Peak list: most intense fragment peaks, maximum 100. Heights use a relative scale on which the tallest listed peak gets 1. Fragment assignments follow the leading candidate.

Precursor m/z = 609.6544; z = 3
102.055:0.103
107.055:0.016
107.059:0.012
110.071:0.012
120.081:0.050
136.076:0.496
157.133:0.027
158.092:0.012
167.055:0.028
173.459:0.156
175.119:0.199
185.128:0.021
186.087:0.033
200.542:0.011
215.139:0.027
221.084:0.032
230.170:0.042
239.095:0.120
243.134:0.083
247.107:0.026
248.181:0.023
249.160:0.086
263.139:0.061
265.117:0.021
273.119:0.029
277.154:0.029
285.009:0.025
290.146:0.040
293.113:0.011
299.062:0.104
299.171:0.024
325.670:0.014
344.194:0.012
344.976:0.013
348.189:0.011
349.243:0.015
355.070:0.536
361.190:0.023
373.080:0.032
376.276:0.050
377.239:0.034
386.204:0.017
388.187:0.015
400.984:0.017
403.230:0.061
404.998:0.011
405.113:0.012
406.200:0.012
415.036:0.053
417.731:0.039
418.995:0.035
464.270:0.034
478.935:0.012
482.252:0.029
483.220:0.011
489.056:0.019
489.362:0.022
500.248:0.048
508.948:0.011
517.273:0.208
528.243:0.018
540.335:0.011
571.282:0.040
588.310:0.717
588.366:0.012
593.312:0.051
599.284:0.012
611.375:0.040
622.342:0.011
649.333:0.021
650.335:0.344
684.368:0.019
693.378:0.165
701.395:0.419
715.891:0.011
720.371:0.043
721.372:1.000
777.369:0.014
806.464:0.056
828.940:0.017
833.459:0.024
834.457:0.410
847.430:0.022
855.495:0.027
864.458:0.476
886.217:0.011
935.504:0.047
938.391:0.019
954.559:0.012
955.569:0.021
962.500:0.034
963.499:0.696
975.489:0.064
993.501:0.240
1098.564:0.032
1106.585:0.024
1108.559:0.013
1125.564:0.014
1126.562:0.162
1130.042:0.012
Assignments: 175.12 y1 +R | 290.15 y2 +D | 403.23 y3 +L | 517.27 y4 +N | 588.31 y5 +A | 701.40 y6 +L | 864.46 y7 +Y | 993.50 y8 +E | 1106.59 y9 +L | 377.24 b1 +[TMT6plex]-F | 464.27 b2 +S | 593.31 b3 +E | 650.34 b4 +G | 721.37 b5 +A | 834.46 b6 +L | 963.50 b7 +E | 1126.56 b8 +Y | 158.09 y1-NH3 | 273.12 y2-NH3 | 386.20 y3-NH3 | 500.25 y4-NH3 | 571.28 y5-NH3 | 684.37 y6-NH3 | 847.43 y7-NH3 | 975.49 y8-H2O | 1108.56 b8-H2O | 349.24 a1 | 622.34 a4 | 693.38 a5 | 806.46 a6 | 935.50 a7 | 1098.56 a8 | 157.13 int(AL-CO) | 185.13 int(AL) | 186.09 int(AN) | 215.14 int(LE-CO) | 243.13 int(LE) | 249.16 int(YL-CO) | 265.12 int(EY-CO) | 277.15 int(YL) | 293.11 int(EY) | 299.17 int(LAN) | 348.19 int(YLA) | 388.19 int(LEY-H2O) | 406.20 int(LEY) | 102.06 Imm-E | 120.08 Imm-F | 136.08 Imm-Y | 230.17 cleaved tag
Top candidate: [TMT6plex]-FSEGALEYLANLDR
Certainty: 0.99
Competing matches: none in contention
Mods: a TMT 6/10/11-plex tag on the N-terminus | Error: +0.0 ppm | Share of listed intensity explained: 78% | Measured neutral mass: 1825.941 Da | Order taken from the database: none

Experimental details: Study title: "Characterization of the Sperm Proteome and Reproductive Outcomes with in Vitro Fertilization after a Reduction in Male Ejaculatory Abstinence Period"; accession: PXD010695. The sample analysed here came from Homo sapiens. Conditions of this sample: material: sperm from semen; clinical group: normal. Peptides were generated by digestion with trypsin. Data were collected with HCD fragmentation on Orbitrap Fusion.